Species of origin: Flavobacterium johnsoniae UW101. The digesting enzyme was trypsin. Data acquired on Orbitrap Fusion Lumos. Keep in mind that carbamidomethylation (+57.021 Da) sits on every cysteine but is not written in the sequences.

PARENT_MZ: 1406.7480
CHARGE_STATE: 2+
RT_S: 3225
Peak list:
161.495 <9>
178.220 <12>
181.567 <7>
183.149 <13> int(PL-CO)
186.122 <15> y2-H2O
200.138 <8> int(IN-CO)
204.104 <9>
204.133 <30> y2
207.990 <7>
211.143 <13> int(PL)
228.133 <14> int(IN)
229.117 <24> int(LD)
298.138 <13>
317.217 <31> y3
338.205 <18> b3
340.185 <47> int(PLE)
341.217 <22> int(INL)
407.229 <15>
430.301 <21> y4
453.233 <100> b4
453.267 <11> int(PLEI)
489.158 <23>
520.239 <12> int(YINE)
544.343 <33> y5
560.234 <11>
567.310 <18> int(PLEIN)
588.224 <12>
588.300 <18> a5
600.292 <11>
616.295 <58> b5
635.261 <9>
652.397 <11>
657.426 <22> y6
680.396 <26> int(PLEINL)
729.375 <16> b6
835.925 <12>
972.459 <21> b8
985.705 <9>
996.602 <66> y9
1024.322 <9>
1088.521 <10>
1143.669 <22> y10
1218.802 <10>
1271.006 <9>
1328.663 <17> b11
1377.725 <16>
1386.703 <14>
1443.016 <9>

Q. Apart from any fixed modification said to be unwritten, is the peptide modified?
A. Yes, specifically cyclisation to pyroglutamate on the N-terminus.

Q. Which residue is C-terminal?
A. Lysine, written K.

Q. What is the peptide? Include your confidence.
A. [Gln->pyro-Glu]-QILDYINEDKIQNVFPLEINLLGK (99%)

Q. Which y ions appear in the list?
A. y2, y3, y4, y5, y6, y9 and y10.

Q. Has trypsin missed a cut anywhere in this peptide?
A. 1, namely after K10.